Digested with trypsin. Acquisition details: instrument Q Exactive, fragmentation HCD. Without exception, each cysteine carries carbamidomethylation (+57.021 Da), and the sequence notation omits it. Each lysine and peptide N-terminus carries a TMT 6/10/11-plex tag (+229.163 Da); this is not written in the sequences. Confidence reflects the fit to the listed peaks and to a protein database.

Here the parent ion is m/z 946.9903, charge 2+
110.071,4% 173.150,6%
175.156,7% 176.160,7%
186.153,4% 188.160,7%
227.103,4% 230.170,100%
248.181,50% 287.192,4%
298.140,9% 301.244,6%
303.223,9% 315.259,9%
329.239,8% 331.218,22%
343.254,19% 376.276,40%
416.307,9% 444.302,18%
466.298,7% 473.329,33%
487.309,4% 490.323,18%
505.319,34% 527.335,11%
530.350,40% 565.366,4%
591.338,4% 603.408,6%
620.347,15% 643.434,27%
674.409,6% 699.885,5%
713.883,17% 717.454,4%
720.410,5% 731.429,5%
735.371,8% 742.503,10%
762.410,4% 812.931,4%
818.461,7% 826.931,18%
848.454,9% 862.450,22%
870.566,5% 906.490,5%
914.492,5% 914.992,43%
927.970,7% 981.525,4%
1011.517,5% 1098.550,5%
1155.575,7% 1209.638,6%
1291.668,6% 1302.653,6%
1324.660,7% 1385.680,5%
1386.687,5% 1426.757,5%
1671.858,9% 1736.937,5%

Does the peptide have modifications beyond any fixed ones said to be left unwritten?
Yes. To report: oxidation on M3.

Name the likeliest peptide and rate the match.
TLM(ox)FGSYLDDEK - 99%

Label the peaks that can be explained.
{"376.276": "y1 +K", "505.319": "y2 +E", "620.347": "y3 +D", "735.371": "y4 +D", "848.454": "y5 +L", "1011.517": "y6 +Y", "1098.550": "y7 +S", "1155.575": "y8 +G", "1302.653": "y9 +F", "331.218": "b1 +T", "444.302": "b2 +L", "591.338": "b3 +M(ox)", "487.309": "y2-H2O", "1385.680": "y10-CH4SO", "674.409": "b4-CH4SO", "731.429": "b5-CH4SO", "818.461": "b6-CH4SO", "981.525": "b7-CH4SO", "1209.638": "b9-CH4SO", "1324.660": "b10-CH4SO", "303.223": "a1", "416.307": "a2", "914.992": "parent-CH4SO(2+)", "230.170": "whole tag", "1386.687": "y10-CH4SO M+1"}

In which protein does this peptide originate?
Alpha-1-acid glycoprotein 2 (ORM2, P19652), residues 127 to 138.

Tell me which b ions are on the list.
b1, b2 and b3.

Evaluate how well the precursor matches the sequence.
The calculated m/z equals 946.9894; accordingly, the error equals +0.9 ppm.